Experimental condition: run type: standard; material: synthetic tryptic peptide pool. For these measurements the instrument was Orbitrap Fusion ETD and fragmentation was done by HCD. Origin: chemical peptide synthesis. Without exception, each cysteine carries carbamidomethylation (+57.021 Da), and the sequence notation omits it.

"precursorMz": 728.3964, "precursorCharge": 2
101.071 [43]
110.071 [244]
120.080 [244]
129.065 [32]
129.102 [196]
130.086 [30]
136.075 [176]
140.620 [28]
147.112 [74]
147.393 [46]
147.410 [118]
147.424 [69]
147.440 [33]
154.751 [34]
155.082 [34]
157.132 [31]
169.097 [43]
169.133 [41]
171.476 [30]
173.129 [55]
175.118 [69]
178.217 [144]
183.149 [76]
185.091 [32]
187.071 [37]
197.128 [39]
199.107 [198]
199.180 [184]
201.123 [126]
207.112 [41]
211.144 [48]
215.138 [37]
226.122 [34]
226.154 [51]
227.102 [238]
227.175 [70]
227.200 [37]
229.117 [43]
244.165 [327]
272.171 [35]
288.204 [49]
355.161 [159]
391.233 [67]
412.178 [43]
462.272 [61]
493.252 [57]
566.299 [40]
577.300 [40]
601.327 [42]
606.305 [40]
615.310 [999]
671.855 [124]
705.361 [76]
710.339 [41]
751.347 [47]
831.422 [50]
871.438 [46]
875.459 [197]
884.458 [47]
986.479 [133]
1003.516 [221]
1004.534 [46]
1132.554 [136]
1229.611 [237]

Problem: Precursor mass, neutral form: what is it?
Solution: Subtract 1.00728 from the m/z and multiply the result by 2: 1454.778 Da.

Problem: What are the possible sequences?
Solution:
1. LLPEQGIQDAFPK	99%

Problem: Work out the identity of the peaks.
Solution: 147.112 [y1+], 244.165 [y2+], 391.233 [y3+], 462.272 [y4+], 577.300 [y5+], 705.361 [y6+], 875.459 [y8+], 1003.516 [y9+], 1132.554 [y10+], 1229.611 [y11+], 615.310 [y11++], 671.855 [y12++], 227.175 [b2+], 129.102 [y1-H2O+], 130.086 [y1-NH3+], 226.154 [y2-H2O+], 493.252 [y9-H2O++], 606.305 [y11-H2O++], 199.180 [a2+], 183.149 [internal-LP-CO], 187.071 [internal-DA], 199.107 [internal-PE-CO], 211.144 [internal-LP], 227.102 [internal-PE], 355.161 [internal-PEQ], 412.178 [internal-PEQG], 101.071 [Imm-Q], 120.080 [Imm-F], 1004.534 [y9+ isotope]

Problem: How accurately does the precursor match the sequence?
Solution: Expected m/z 728.3957; deviation +0.9 ppm.

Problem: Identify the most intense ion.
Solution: m/z 615.310 is labelled y11++, which refers to the last 11 residues (PEQGIQDAFPK), charge 2+.

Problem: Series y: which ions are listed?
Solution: y1, y2, y3, y4, y5, y6, y8, y9, y10, y11 and y12.